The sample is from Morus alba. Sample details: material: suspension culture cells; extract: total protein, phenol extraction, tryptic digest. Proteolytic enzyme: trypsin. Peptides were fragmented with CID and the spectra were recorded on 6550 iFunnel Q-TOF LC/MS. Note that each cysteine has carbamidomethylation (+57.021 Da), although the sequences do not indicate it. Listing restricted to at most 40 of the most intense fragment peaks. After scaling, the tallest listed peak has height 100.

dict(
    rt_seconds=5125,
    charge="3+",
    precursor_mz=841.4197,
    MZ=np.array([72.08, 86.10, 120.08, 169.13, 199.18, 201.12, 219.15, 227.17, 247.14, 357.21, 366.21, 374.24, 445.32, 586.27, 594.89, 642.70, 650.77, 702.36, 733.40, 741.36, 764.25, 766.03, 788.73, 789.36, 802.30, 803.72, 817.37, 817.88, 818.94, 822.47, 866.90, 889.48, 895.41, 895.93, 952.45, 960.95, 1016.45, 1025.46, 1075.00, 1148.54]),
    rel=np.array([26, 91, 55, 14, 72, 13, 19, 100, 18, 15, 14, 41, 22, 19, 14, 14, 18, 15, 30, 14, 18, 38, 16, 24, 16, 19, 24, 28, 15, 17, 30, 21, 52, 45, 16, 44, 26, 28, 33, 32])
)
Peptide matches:
* LLFVEMGVGYDQHGQDITAAAMR (fairly high, 90%)
Modified residues: none; Elemental formula: C110H172N30O34S2; Mass error: +11.1 ppm
Explained peaks:
mz,ion
72.08,imm V
86.10,imm L/I
199.18,a2
227.17,b2
374.24,b3
733.40,b6
803.72,y22+++
817.37,y15++
817.88,y15++ isotope
866.90,y16++
889.48,b8
895.41,b16++
960.95,y18++
1016.45,y19-H2O++
1025.46,y19++
1075.00,y20++
1148.54,y21++